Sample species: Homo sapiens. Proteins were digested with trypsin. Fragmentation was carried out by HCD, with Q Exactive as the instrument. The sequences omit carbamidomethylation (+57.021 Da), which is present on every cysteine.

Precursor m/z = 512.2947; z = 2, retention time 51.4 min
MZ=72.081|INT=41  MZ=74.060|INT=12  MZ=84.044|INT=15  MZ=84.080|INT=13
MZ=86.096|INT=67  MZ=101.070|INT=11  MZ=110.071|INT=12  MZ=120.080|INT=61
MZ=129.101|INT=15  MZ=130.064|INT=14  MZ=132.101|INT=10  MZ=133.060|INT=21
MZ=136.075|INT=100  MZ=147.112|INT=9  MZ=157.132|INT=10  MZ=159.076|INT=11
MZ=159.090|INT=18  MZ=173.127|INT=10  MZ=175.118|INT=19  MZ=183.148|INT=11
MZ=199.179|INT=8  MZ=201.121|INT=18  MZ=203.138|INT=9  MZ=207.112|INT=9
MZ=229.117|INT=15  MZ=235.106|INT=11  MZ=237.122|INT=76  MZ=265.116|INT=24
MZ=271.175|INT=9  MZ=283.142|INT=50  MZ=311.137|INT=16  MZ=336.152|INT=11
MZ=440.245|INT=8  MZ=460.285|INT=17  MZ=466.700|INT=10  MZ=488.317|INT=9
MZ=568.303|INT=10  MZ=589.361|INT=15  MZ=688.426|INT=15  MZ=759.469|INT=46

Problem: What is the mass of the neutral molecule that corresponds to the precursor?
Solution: With 1.00728 as the proton mass, (m/z − 1.00728) × 2 = 1022.575 Da.

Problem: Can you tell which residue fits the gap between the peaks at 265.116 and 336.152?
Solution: Spacing 71.036 -> alanine (A), residue mass 71.037.

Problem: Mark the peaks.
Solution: imm Y = 136.075; a2 = 237.122; imm L/I = 86.096; y7 = 759.469; imm V = 72.081; b2 = 265.116; y1 = 175.118; internal VT = 201.121; y6 = 688.426; y5 = 589.361; a1 = 74.060; internal YA = 235.106; b3 = 336.152; internal VT-CO = 173.127; y2-NH3 = 271.175; y4 = 488.317; internal YA-CO = 207.112

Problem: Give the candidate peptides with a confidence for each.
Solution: TYAVTSILR (almost certain, 99%)

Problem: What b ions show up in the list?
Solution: b2 and b3.

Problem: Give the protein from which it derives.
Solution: Immunoglobulin alpha-2 heavy chain (P0DOX2), residues 393 to 401; it is shared, with other genes numbering 1.

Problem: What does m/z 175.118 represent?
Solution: Ion y1 is the peak at m/z 175.118: the last residue (R), charge 1+.